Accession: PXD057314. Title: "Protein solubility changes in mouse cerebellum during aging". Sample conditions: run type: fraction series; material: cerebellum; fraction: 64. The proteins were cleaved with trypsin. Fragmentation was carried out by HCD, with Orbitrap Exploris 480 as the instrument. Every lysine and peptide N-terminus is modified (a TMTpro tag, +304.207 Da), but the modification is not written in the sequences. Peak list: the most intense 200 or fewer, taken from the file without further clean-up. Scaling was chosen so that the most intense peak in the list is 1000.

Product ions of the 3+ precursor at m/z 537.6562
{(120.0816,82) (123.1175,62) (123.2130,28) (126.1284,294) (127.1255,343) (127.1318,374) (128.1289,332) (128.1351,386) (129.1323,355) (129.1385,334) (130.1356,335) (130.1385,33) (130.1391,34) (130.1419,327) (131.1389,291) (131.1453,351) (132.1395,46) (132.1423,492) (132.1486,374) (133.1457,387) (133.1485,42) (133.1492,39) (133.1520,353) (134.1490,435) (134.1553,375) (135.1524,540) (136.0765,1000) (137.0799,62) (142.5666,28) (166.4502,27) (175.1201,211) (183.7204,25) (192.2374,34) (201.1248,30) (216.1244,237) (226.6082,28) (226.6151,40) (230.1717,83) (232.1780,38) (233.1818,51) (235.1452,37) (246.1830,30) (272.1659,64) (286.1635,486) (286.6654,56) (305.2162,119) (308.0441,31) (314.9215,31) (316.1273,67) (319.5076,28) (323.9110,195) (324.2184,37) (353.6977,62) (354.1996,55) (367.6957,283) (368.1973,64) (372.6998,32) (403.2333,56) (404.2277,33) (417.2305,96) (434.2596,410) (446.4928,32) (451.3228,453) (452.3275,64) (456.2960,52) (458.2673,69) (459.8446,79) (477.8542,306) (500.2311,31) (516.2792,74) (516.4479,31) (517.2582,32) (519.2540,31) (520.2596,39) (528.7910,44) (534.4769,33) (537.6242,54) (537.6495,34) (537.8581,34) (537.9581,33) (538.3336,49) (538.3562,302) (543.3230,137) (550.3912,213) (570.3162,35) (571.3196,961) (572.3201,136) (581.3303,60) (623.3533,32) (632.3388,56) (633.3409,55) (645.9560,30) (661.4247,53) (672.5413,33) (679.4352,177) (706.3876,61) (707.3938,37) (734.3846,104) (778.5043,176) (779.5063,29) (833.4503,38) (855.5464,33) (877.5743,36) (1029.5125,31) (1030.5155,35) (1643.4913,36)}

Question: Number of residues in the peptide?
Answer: Residues: 8.

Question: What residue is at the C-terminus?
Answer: That is lysine (K).

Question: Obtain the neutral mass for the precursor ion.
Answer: Applying (m/z − 1.00728) × 3 yields 1609.947 Da.

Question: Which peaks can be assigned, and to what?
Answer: 126.13 tag reporter | 127.13 tag reporter | 127.13 tag reporter | 128.13 tag reporter | 128.14 tag reporter | 129.13 tag reporter | 129.14 tag reporter | 130.14 tag reporter | 130.14 tag reporter | 130.14 tag reporter | 130.14 tag reporter | 131.14 tag reporter | 131.15 tag reporter | 132.14 tag reporter | 132.14 tag reporter | 132.15 tag reporter | 133.15 tag reporter | 133.15 tag reporter | 133.15 tag reporter | 133.15 tag reporter | 134.15 tag reporter | 134.16 tag reporter | 135.15 tag reporter | 136.08 immonium Y | 137.08 immonium Y M+1 | 286.16 b2^2 | 286.67 b2^2 M+1 | 305.22 tag ion | 367.70 b3^2 | 368.20 b3^2 M+1 | 417.23 b4^2 | 434.26 b1 | 451.32 y1 | 452.33 y1 M+1 | 543.32 a2 | 550.39 y2 | 571.32 b2 | 572.32 b2 M+1 | 661.42 y3-H2O | 679.44 y3 | 706.39 a3 | 707.39 a3 M+1 | 734.38 b3 | 778.50 y4 | 779.51 y4 M+1 | 833.45 b4 | 877.57 y5

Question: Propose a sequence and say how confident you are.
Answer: EHYVVEVK
Reliability: confident